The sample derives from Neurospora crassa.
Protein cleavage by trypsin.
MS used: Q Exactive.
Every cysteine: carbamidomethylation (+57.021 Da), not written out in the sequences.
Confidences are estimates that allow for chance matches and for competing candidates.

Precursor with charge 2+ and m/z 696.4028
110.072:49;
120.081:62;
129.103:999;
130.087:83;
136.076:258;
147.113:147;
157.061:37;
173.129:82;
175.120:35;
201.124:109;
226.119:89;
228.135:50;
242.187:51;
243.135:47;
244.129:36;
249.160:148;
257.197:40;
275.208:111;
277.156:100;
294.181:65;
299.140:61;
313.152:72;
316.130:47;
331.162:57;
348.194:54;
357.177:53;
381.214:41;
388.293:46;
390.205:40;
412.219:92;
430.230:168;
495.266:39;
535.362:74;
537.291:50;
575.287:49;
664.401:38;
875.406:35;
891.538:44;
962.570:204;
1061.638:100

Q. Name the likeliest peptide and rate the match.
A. SDKVANLEFLKK
Probability: 90%

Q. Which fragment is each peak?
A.
| m/z | ion |
|---|---|
| 147.113 | y1 |
| 275.208 | y2 |
| 388.293 | y3 |
| 535.362 | y4 |
| 664.401 | y5 |
| 891.538 | y7 |
| 962.570 | y8 |
| 1061.638 | y9 |
| 331.162 | b3 |
| 430.230 | b4 |
| 129.103 | y1-H2O |
| 130.087 | y1-NH3 |
| 257.197 | y2-H2O |
| 313.152 | b3-H2O |
| 412.219 | b4-H2O |
| 357.177 | NLE internal |
| 390.205 | LEF internal |
| 120.081 | immonium F |

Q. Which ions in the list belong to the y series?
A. y1, y2, y3, y4, y5, y7, y8 and y9.

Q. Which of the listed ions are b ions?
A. b3 and b4.

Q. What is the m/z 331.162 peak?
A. The peak at m/z 331.162 is the ion b3, which here means the first 3 residues (SDK), charge 1+.

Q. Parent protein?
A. Eukaryotic translation initiation factor 3 subunit E (int-6, Q7S519), residues 125 to 136.